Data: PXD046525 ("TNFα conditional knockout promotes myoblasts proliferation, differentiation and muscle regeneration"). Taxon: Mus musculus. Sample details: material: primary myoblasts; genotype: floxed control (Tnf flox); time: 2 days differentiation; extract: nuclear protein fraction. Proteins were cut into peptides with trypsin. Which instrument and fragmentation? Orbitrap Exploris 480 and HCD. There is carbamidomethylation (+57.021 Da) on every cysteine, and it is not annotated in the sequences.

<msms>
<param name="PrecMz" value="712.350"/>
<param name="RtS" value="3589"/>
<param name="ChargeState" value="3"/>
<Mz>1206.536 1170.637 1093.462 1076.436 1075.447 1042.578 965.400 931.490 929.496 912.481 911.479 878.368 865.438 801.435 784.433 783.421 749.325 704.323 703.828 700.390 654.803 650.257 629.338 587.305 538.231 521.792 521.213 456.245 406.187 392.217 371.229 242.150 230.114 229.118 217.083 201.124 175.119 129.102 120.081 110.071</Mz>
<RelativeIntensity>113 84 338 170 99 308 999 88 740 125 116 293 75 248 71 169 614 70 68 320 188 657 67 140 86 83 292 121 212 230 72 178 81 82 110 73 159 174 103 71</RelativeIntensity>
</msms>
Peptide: KLETDLTQLQSEVEDACR - 0.99
Modifications: only the fixed ones
Elemental formula: C87H147N25O35S
Calculated mass: 2134.0212 Da
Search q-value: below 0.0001
Protein's organism: Mus musculus
Peak identities: 175.12 (y1 +R), 406.19 (y3 +AC), 521.21 (y4 +D), 650.26 (y5 +E), 749.33 (y6 +V), 878.37 (y7 +E), 965.40 (y8 +S), 1093.46 (y9 +Q), 1206.54 (y10 +L), 371.23 (b3 +KLE), 587.31 (b5 +TD), 700.39 (b6 +L), 801.44 (b7 +T), 929.50 (b8 +Q), 1042.58 (b9 +L), 521.79 (b9++), 1170.64 (b10 +Q), 629.34 (b11++ +S), 1075.45 (y9-H2O), 1076.44 (y9-NH3), 538.23 (y9-H2O++), 783.42 (b7-H2O), 392.22 (b7-H2O++), 911.48 (b8-H2O), 456.25 (b8-H2O++), 201.12 (int. DL-CO), 217.08 (int. TD), 229.12 (int. DL), 230.11 (int. TQ), 242.15 (int. QL), 912.48 (b8-H2O isotope)